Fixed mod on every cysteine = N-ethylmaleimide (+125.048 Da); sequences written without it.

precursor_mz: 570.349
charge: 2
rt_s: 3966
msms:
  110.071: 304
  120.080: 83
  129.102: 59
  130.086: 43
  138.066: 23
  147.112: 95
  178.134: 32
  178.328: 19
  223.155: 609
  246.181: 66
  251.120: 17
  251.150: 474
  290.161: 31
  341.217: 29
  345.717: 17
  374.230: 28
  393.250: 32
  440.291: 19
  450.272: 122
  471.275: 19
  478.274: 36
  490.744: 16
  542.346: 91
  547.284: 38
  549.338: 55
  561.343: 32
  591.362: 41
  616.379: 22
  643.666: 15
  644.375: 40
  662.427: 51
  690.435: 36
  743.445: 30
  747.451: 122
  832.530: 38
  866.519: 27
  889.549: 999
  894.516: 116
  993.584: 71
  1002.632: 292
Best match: HIGGILVGFVK
Chance of being right: 99%
Mods: none; Molecular formula: C55H90N14O12; Calculated monoisotopic mass: 1138.6863 Da; Intensity explained: 91%; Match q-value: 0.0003; Observed mass: 1138.683 Da; Residues the ladder does not order: G4-I5
What each peak is: 110.071 immonium H; 120.080 immonium F; 129.102 y1-H2O; 130.086 y1-NH3; 147.112 y1; 223.155 a2; 246.181 y2; 251.150 b2; 290.161 b3-H2O; 341.217 int. IGGI; 345.717 b7(2+); 374.230 b8(2+); 393.250 y3; 450.272 y4; 478.274 b5; 549.338 y5; 561.343 precursor-H2O(2+); 591.362 b6; 662.427 y6; 690.435 b7; 747.451 b8; 832.530 y8; 866.519 a9; 889.549 y9; 894.516 b9; 993.584 b10; 1002.632 y10

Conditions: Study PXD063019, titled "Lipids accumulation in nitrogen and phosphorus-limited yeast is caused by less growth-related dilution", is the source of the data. The study's record names Yarrowia lipolytica and Rhodotorula toruloides. The sample: strain: IFO0880; material: cells; method: label-free data-dependent acquisition, Orbitrap Fusion Lumos. Protein cleavage by trypsin. MS2 fragmentation method: HCD.